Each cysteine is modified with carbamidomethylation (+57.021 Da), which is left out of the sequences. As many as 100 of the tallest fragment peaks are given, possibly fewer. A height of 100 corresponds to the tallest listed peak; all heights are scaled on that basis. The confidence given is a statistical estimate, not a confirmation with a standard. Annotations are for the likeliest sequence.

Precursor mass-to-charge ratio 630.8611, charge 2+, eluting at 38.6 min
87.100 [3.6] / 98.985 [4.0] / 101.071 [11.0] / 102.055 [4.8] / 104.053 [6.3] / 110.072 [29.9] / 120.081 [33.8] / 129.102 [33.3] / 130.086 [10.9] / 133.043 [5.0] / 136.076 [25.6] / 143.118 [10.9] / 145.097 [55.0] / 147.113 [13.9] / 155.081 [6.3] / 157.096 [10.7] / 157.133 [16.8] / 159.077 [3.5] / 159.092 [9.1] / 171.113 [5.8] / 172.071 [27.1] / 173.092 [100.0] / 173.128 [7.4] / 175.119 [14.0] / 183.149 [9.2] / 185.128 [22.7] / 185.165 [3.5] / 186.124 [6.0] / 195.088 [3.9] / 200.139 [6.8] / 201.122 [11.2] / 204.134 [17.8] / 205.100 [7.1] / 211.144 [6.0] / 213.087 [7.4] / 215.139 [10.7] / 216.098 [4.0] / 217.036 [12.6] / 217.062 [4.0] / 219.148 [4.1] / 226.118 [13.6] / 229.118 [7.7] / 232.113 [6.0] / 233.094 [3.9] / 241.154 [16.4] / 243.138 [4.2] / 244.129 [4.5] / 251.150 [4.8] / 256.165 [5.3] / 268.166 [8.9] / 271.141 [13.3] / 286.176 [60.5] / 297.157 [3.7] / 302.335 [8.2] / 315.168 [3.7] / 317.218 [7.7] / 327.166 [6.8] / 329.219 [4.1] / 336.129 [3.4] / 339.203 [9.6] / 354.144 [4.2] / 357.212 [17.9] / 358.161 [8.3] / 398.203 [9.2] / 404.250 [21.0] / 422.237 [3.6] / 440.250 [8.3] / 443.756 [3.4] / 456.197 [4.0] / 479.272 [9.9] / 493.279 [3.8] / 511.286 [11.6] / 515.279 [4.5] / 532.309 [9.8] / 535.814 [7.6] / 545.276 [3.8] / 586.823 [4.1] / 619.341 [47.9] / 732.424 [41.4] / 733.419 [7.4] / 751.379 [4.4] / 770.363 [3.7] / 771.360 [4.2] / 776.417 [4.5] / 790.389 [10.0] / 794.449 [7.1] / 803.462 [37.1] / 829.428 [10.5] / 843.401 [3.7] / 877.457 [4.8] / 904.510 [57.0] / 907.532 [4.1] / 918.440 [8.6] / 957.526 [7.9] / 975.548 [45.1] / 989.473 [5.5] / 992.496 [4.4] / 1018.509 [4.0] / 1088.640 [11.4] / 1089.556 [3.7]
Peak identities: {"147.113": "y1", "204.134": "y2", "317.218": "y3", "404.250": "y4", "532.309": "y5", "619.341": "y6", "732.424": "y7", "803.462": "y8", "904.510": "y9", "975.548": "y10", "1088.640": "y11", "173.092": "b2", "286.176": "b3", "357.212": "b4", "129.102": "y1-H2O", "130.086": "y1-NH3", "186.124": "y2-H2O", "515.279": "y5-NH3", "443.756": "y9-H2O 2+", "479.272": "y10-H2O 2+", "535.814": "y11-H2O 2+", "155.081": "b2-H2O", "268.166": "b3-H2O", "339.203": "b4-H2O", "440.250": "b5-H2O", "511.286": "b6-H2O", "145.097": "a2", "329.219": "a4", "143.118": "internal-LG-CO", "157.133": "internal-AL-CO", "171.113": "internal-LG", "173.128": "internal-IS-CO", "185.128": "internal-AL", "201.122": "internal-IS", "216.098": "internal-SQ", "226.118": "internal-ATA-H2O", "244.129": "internal-ATA", "256.165": "internal-ALA", "101.071": "imm(Q)"}
Possible peptides:
  TALATAISQSLGK | near certain, 99%
Chemical formula: C54H97N15O19 | Theoretical neutral mass: 1259.7085 Da | Explained intensity: 62% | Bonds covered: 11 of 12 | Species: Giardia duodenalis | Precursor neutral mass: 1259.708 Da

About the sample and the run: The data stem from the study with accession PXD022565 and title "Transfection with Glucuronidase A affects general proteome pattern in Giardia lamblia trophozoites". Species sampled: Giardia duodenalis assemblage B. Conditions of this sample: strain: WBC6; material: trophozoites; genotype: wild type (untransfected); medium: modified TYI-S-33. Cleaved with trypsin. Instrument: Q Exactive HF; fragmentation: HCD.